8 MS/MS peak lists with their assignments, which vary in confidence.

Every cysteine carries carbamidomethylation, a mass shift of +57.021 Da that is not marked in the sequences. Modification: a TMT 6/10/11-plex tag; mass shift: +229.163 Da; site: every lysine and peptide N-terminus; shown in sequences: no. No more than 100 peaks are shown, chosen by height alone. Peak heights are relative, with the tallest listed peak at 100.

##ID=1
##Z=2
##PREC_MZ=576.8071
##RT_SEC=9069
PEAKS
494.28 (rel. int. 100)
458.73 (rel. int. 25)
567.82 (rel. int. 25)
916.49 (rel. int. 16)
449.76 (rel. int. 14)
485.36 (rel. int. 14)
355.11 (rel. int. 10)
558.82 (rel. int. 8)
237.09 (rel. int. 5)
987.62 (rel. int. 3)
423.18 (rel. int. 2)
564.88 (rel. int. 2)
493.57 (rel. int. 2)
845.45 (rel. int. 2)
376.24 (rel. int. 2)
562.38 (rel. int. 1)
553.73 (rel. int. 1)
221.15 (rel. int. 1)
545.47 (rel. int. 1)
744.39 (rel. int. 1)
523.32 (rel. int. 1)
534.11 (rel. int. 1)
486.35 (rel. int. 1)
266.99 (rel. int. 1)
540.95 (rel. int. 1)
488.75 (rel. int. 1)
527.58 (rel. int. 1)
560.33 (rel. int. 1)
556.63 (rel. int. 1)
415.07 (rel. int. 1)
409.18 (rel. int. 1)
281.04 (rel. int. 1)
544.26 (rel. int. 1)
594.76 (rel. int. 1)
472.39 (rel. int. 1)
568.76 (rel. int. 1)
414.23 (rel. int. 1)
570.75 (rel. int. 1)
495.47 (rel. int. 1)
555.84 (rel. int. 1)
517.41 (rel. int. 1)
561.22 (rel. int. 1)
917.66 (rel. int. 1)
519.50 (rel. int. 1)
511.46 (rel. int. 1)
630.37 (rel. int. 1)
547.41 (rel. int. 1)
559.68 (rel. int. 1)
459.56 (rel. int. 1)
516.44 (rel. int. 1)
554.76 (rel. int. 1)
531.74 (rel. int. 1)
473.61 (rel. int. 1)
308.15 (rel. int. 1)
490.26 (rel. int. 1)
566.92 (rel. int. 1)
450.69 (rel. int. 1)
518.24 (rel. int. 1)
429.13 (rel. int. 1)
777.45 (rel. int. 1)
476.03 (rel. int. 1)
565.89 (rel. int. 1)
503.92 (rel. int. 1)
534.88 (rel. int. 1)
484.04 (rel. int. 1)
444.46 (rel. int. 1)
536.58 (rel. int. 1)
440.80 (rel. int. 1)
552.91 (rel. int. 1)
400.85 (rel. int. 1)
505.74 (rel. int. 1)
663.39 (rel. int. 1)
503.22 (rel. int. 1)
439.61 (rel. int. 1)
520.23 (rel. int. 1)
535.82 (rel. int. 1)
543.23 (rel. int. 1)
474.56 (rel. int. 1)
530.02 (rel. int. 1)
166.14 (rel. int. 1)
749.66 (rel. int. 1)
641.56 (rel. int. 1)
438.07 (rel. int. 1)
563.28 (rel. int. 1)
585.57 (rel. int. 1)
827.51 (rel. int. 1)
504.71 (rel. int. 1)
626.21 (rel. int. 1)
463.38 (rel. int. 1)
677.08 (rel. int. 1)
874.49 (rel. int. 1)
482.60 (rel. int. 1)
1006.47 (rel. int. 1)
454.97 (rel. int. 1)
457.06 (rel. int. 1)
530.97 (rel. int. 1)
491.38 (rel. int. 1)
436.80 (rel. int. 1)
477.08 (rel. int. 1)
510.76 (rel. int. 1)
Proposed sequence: ELSANTAAF [95%]
Elemental formula: C48[13C]4H82N11[15N]O17
Calculated mass: 1151.6025 Da
Error: -2.5 ppm
Share of listed intensity explained: 17%
Stretches of unproven order: E1-A7
Labelled peaks: 237.09: y_2+; 567.82: parent-H2O++; 916.49: b_7+; 917.66: b_7+ iso1; 987.62: b_8+

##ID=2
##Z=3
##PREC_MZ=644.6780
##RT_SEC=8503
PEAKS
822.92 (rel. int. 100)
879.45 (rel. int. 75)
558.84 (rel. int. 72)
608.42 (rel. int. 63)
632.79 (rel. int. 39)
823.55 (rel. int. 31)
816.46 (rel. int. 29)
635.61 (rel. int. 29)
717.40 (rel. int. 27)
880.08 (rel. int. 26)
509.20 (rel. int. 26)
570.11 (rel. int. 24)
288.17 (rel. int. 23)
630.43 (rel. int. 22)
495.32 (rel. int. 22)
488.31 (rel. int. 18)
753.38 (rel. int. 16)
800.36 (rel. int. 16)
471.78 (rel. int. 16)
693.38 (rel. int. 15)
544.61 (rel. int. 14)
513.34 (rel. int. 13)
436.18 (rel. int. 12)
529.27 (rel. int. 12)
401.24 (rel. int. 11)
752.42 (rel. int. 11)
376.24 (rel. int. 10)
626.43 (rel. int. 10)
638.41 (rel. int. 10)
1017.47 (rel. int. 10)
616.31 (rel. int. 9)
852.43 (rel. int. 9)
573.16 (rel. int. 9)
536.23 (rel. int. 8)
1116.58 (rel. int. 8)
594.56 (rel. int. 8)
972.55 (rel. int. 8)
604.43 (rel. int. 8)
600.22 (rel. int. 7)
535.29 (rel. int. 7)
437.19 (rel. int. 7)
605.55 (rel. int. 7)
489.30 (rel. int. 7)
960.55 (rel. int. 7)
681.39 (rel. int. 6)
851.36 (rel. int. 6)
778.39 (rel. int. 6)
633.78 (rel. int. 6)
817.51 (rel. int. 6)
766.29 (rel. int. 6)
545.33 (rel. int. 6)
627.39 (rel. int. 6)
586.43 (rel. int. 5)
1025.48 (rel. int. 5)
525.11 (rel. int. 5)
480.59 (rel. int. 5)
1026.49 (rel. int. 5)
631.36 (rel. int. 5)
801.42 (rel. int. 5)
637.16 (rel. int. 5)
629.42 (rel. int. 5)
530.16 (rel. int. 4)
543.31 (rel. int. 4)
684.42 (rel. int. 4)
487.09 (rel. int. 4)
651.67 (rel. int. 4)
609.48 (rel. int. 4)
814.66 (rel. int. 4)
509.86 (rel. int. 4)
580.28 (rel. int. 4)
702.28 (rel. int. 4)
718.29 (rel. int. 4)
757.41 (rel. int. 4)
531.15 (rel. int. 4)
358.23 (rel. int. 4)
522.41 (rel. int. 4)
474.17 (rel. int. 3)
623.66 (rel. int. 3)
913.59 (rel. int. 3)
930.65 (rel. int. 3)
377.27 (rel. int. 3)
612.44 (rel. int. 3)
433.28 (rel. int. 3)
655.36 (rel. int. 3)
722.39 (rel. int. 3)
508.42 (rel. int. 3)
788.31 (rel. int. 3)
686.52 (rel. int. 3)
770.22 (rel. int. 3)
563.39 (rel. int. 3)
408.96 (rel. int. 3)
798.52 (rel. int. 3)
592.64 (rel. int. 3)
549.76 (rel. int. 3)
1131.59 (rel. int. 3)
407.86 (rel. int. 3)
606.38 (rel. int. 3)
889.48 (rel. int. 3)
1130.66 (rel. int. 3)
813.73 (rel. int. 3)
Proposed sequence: N[+0.9840]GQEETAGVVSTQLIR [95%]
Elemental formula: C78[13C]4H139N22[15N]O30
Calculated mass: 1931.0163 Da
Error: -2.1 ppm
Share of listed intensity explained: 47%
Stretches of unproven order: N1-E5
Labelled peaks: 288.17: y_2+; 401.24: y_3+; 509.20: b_8++; 513.34: y_10-H2O++ or b_3-NH3+; 522.41: y_10++; 529.27: y_4+; 558.84: b_9++; 573.16: y_11++; 608.42: b_10++; 630.43: y_5+; 631.36: y_5+ iso1; 717.40: y_6+; 718.29: y_6+ iso1; 788.31: b_5+; 816.46: y_7+; 817.51: y_7+ iso1; 822.92: b_14++; 879.45: b_15++; 889.48: b_6+; 972.55: y_9+; 1017.47: b_8+; 1116.58: b_9+

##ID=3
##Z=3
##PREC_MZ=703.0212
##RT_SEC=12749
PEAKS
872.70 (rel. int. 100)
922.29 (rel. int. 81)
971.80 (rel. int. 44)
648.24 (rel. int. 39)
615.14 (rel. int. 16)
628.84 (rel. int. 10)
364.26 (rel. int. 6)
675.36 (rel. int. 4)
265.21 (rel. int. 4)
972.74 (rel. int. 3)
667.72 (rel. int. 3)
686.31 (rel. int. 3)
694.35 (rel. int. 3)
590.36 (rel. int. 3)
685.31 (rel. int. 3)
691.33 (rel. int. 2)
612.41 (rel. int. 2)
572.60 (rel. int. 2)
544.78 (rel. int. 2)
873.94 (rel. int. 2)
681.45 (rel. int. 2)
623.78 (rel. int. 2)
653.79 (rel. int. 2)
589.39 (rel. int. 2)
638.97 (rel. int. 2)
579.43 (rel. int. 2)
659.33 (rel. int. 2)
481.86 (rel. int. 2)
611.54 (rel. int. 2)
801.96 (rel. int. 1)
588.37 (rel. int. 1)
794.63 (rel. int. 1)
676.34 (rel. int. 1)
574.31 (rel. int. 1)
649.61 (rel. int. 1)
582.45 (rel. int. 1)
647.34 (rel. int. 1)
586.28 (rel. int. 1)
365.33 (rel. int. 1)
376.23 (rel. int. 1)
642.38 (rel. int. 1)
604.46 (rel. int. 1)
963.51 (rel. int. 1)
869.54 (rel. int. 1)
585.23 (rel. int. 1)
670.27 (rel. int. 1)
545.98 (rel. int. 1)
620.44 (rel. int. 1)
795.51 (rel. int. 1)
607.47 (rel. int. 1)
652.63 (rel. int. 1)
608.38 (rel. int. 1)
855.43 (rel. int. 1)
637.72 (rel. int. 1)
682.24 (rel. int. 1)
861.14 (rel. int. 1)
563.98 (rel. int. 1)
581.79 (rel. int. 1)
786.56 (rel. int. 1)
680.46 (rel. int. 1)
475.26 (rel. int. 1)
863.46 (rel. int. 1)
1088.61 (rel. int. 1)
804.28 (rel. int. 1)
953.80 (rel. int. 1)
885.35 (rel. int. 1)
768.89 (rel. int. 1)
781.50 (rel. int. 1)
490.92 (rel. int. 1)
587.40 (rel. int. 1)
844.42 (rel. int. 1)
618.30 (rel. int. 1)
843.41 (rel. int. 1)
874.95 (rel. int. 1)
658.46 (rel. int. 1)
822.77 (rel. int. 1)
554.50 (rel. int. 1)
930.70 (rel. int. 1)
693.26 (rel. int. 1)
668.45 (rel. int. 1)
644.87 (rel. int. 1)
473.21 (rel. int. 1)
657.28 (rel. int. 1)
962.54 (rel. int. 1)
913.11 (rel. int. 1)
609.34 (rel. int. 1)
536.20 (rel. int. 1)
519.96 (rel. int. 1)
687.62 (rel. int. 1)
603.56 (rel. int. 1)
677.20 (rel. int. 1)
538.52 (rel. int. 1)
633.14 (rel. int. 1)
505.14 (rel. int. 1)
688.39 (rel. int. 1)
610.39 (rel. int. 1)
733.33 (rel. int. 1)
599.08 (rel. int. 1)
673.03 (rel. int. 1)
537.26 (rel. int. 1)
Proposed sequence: EIEDFVQSSGEHGVVVF [75%]; else something unlisted [25%]
Labelled peaks: 265.21: y_2+; 364.26: y_3+; 365.33: y_3+ iso1; 615.14: b_15+++; 872.70: b_14++; 922.29: b_15++; 971.80: b_16++

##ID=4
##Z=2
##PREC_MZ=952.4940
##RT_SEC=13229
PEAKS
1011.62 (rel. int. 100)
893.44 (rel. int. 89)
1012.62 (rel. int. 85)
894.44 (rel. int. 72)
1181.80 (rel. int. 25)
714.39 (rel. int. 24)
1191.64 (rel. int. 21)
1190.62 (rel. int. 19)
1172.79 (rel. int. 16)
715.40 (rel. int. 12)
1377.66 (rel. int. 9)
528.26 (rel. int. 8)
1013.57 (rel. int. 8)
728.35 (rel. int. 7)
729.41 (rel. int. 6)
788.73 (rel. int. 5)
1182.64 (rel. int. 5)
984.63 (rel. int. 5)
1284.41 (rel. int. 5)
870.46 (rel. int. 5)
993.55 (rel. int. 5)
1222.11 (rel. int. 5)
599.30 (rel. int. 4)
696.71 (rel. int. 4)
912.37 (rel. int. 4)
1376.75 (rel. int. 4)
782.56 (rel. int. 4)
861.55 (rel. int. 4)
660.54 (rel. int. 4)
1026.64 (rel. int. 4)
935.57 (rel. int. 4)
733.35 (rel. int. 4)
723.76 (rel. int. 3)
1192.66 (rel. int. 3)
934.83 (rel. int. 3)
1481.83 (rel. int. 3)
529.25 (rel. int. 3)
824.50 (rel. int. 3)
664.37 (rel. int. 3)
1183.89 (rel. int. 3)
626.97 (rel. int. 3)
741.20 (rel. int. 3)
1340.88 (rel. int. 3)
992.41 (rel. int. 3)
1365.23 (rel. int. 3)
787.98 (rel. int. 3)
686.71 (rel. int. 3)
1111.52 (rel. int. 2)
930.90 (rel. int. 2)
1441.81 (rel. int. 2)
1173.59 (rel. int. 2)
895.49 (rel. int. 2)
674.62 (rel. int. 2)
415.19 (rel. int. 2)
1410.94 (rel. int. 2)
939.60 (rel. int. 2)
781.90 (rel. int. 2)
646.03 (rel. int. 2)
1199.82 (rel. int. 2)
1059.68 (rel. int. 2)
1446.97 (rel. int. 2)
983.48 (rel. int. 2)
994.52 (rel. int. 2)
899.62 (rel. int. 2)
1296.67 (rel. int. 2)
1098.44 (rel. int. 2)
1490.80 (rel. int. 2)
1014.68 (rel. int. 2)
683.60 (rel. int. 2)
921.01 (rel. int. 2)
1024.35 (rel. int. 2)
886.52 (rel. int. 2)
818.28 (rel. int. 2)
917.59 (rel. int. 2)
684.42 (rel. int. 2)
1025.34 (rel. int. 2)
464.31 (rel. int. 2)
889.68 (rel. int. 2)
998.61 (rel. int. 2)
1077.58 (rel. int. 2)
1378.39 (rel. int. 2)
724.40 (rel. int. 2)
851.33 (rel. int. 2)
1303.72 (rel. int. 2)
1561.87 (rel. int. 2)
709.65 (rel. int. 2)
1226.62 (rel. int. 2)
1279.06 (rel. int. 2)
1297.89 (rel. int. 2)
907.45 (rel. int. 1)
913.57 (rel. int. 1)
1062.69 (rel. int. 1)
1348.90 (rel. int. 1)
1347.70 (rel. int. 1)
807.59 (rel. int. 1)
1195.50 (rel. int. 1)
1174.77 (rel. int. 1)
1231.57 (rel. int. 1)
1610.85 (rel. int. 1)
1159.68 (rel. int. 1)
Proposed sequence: NAIGEPTVPSTLAEEF [85%]; else something unlisted [15%]
Elemental formula: C82[13C]4H135N18[15N]O29
Calculated mass: 1902.9778 Da
Error: -2.3 ppm
Share of listed intensity explained: 38%
Stretches of unproven order: N1-A2, G4-E5, P6-T7, P9-T11, L12-F16
Labelled peaks: 415.19: b_2+; 528.26: b_3+; 529.25: b_3+ iso1; 714.39: b_5+; 715.40: b_5+ iso1; 893.44: y_8+; 912.37: b_7+; 992.41: y_9+; 993.55: b_8-H2O+; 1011.62: b_8+; 1190.62: y_11+; 1296.67: b_11+; 1376.75: y_13+

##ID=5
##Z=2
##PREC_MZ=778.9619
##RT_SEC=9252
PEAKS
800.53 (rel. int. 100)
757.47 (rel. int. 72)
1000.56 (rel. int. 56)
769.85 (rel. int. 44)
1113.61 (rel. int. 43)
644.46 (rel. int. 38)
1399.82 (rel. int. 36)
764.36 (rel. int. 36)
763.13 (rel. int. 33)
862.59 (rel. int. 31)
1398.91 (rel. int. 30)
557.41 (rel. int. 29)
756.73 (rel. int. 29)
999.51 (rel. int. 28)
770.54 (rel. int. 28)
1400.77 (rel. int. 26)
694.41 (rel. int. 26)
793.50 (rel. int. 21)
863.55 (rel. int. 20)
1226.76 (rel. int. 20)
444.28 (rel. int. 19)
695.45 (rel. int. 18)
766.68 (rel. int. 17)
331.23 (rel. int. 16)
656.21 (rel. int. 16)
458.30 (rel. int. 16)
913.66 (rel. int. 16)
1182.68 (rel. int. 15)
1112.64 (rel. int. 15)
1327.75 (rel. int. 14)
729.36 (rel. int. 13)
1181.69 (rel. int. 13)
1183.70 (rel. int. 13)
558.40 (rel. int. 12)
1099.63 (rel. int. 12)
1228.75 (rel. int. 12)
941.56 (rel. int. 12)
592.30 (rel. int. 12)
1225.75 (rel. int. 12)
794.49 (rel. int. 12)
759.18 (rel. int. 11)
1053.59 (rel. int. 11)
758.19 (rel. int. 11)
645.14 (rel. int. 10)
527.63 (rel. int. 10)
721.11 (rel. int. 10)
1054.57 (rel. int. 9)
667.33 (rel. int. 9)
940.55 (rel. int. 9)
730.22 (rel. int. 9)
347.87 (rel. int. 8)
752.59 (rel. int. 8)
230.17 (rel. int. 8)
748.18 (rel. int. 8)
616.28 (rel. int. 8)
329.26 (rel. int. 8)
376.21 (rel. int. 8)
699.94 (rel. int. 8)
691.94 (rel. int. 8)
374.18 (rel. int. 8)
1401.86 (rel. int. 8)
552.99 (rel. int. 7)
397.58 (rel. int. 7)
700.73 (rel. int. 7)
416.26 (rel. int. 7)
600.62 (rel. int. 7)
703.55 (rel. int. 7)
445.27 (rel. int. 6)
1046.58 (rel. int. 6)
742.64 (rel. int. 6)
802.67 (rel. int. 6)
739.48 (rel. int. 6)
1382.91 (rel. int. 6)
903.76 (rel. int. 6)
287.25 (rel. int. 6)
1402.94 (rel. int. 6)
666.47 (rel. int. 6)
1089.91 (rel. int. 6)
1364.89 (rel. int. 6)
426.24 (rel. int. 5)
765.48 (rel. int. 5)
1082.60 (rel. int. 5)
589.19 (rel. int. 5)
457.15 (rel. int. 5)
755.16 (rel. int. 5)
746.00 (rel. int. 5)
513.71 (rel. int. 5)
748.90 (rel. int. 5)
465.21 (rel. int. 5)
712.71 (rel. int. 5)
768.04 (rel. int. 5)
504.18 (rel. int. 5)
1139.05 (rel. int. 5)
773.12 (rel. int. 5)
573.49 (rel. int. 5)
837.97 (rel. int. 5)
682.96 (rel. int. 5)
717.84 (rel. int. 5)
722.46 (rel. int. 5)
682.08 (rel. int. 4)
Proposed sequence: TILHVFLEQAR as its M+1 isotope [99%]
Elemental formula: C69[13C]4H119N18[15N]O18
Calculated mass: 1554.9085 Da
Share of listed intensity explained: 27%
Stretches of unproven order: Q9-R11
Labelled peaks: 331.23: b_1+; 374.18: y_3+; 416.26: a_2+; 426.24: b_2-H2O+; 444.28: b_2+; 445.27: b_2+ iso1; 557.41: b_3+; 558.40: b_3+ iso1; 616.28: y_5+; 666.47: a_4+; 694.41: b_4+; 769.85: parent-H2O++; 793.50: b_5+; 794.49: b_5+ iso1; 862.59: y_7+; 863.55: y_7+ iso1; 940.55: b_6+; 999.51: y_8+; 1053.59: b_7+; 1054.57: b_7+ iso1; 1112.64: y_9+; 1182.68: b_8+; 1183.70: b_8+ iso1; 1225.75: y_10+; 1364.89: b_10-NH3+

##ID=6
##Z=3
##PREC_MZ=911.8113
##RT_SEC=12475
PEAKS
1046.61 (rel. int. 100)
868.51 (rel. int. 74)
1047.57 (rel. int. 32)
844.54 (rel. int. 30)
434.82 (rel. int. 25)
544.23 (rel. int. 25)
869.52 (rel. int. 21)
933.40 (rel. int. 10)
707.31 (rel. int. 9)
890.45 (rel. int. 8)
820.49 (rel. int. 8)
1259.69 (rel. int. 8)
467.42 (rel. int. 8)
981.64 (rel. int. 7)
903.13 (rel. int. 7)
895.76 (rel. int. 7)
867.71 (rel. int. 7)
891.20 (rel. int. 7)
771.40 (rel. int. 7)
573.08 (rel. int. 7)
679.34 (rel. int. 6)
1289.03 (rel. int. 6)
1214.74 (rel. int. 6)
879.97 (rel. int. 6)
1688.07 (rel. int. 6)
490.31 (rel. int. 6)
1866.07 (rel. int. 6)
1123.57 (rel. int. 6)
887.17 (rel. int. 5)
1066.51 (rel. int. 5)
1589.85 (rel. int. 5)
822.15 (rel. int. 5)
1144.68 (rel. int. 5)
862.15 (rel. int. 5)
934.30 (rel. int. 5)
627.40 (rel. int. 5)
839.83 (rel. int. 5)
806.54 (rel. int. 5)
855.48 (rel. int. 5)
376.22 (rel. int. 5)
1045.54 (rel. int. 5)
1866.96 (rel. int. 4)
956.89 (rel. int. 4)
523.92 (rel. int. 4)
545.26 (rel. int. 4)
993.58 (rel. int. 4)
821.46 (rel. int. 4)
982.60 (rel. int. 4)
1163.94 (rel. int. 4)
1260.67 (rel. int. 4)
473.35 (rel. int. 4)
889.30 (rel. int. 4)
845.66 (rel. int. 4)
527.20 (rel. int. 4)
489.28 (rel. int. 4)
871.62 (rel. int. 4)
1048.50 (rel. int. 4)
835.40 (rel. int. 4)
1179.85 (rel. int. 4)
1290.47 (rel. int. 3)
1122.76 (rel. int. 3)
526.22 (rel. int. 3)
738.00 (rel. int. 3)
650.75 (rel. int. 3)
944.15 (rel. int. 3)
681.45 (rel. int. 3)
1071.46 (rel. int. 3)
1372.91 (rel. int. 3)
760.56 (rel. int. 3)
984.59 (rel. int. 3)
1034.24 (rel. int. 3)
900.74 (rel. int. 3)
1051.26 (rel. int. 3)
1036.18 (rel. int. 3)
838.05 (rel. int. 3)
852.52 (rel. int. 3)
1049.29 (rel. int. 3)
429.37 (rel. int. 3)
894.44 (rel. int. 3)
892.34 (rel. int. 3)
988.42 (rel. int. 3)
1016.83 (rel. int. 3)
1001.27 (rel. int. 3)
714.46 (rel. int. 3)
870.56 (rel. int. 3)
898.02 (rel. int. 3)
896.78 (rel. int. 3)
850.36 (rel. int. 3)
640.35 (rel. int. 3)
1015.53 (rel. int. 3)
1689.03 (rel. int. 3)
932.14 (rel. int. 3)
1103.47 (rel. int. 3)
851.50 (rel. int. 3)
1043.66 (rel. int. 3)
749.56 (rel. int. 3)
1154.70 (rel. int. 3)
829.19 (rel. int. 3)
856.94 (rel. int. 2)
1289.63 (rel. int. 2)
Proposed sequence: MQVCNAIPAFIDYLPGSHNK [99%]
Elemental formula: C117[13C]8H195N29[15N]2O33S2
Calculated mass: 2732.4184 Da
Error: -2.3 ppm
Share of listed intensity explained: 56%
Stretches of unproven order: M1-Q2, V3-C4, N5-A6, P8-A9
Labelled peaks: 376.22: y_1+; 434.82: y_6++; 489.28: b_2+; 490.31: y_2+; 627.40: y_3+; 714.46: y_4+; 760.56: y_11++; 771.40: y_5+; 844.54: y_13++ or b_5-H2O+; 868.51: y_6+; 869.52: y_6+ iso1; 933.40: b_6+; 934.30: b_6+ iso1; 981.64: y_7+; 982.60: y_7+ iso1; 993.58: y_16++; 1046.61: b_7+; 1047.57: b_7+ iso1; 1144.68: y_8+; 1214.74: b_9+; 1259.69: y_9+; 1260.67: y_9+ iso1; 1372.91: y_10+; 1589.85: b_12+; 1688.07: y_13+; 1689.03: y_13+ iso1; 1866.07: b_14+; 1866.96: b_14+ iso1

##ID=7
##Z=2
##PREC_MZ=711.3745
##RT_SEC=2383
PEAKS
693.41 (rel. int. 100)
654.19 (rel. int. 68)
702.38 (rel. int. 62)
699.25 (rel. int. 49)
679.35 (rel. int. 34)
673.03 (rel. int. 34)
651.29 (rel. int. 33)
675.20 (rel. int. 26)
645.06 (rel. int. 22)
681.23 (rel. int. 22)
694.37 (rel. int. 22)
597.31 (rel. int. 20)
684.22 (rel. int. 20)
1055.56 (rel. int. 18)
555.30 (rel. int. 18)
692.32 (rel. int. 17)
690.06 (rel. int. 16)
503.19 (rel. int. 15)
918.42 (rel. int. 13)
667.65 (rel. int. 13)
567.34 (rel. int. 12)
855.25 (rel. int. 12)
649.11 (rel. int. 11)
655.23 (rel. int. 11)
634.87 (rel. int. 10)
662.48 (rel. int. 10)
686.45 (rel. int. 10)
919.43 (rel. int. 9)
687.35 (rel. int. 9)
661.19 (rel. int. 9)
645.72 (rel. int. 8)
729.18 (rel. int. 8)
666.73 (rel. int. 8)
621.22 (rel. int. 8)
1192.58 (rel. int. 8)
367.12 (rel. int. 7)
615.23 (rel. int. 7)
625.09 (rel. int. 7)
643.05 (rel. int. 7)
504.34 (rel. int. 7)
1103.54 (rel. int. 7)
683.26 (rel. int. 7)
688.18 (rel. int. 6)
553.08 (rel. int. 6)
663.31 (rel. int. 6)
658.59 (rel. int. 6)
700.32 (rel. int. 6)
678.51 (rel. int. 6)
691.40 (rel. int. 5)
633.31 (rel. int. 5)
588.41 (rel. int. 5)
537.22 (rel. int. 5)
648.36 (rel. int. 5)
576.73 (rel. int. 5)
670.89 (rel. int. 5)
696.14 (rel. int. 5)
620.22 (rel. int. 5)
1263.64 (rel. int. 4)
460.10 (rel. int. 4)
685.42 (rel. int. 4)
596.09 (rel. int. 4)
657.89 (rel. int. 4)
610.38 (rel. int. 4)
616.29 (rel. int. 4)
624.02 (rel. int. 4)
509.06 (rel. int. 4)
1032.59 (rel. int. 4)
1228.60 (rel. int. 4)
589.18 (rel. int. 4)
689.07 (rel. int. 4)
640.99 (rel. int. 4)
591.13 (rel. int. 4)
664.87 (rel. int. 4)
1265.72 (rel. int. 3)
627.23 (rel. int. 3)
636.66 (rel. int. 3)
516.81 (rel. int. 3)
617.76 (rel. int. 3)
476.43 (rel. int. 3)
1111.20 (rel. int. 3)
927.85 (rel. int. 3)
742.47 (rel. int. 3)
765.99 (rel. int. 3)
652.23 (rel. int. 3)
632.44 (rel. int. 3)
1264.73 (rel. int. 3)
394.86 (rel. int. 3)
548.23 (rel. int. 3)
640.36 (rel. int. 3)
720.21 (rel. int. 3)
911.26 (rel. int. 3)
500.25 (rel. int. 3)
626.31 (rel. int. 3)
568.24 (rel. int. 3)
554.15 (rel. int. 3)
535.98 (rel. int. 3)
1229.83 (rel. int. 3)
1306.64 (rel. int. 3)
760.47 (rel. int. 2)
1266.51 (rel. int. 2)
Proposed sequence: HHSAQELAGSR [90%]
Elemental formula: C56[13C]4H97N20[15N]O19
Calculated mass: 1420.7374 Da
Error: -2.1 ppm
Share of listed intensity explained: 14%
Stretches of unproven order: S3-A4, G9-R11
Labelled peaks: 367.12: b_1+; 503.19: y_5+; 632.44: y_6+; 662.48: b_4+; 702.38: parent-H2O++; 760.47: y_7+; 918.42: y_9+; 1032.59: b_7+; 1055.56: y_10+; 1103.54: b_8+

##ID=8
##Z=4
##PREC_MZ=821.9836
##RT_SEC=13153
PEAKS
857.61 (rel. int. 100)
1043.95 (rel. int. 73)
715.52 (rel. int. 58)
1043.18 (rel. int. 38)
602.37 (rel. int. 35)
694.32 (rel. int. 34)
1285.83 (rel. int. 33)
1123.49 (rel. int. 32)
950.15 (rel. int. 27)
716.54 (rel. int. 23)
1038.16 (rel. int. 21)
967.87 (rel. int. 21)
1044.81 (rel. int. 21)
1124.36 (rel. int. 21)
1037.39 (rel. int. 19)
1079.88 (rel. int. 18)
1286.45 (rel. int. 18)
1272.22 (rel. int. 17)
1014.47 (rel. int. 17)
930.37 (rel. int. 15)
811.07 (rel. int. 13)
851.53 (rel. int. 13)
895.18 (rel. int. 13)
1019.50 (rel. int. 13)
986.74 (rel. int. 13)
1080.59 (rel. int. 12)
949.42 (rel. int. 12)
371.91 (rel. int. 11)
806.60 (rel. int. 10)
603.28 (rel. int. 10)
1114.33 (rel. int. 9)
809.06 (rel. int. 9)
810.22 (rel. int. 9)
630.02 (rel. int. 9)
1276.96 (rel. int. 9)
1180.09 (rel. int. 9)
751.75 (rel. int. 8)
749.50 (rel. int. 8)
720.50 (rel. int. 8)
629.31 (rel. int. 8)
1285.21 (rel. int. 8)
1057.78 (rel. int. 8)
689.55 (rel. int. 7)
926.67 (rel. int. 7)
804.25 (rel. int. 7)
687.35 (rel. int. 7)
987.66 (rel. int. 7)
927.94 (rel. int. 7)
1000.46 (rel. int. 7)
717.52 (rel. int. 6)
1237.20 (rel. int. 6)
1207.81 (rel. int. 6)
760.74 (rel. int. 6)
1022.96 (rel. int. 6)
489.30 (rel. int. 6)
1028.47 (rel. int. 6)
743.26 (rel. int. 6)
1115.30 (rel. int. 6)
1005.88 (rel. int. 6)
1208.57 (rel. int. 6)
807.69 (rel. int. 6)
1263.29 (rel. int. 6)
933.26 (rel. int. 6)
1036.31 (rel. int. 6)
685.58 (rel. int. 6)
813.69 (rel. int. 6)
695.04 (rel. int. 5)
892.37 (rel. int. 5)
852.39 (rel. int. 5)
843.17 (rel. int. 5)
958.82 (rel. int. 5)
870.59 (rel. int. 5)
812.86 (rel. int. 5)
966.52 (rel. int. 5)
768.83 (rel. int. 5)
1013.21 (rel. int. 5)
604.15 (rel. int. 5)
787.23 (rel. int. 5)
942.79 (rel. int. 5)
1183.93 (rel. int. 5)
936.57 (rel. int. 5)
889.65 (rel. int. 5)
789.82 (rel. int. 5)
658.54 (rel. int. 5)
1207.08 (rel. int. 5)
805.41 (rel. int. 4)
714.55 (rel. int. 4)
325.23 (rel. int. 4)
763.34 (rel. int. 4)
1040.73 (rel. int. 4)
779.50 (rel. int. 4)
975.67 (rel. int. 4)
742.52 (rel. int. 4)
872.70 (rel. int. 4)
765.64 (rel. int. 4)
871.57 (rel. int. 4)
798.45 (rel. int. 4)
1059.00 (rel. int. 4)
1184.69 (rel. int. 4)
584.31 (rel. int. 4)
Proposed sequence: GTTLIPN[+0.9840]LSSVLKDETVWEKPLR [35%]; else GTTLIPNLSSVLKDETVWEKPLR as its M+1 isotope [35%]; else something unlisted [30%]
Labelled peaks for the leading candidate: 371.91: y_4++; 489.30: b_3+; 584.31: b_4-H2O+; 602.37: b_4+; 603.28: b_4+ iso1; 694.32: y_9++; 715.52: b_5+; 716.54: b_5+ iso1; 742.52: y_4+; 749.50: y_15+++; 751.75: y_10++; 857.61: y_18+++; 930.37: y_11++; 950.15: b_14++; 967.87: b_20+++; 986.74: y_12++; 1014.47: b_15++; 1036.31: y_13++; 1057.78: y_6+; 1079.88: y_14++; 1123.49: y_15++; 1180.09: y_16++; 1207.81: b_18++; 1237.20: y_17++; 1272.22: b_19++; 1276.96: y_18-H2O++; 1285.83: y_18++

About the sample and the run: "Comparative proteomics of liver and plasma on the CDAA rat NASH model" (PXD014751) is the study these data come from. The sample comes from Rattus norvegicus. Cleavage enzyme: trypsin. The mass spectrometer used was Orbitrap Fusion Lumos, with CID as the fragmentation method. The fragment scans are low resolution (about ±0.5 m/z).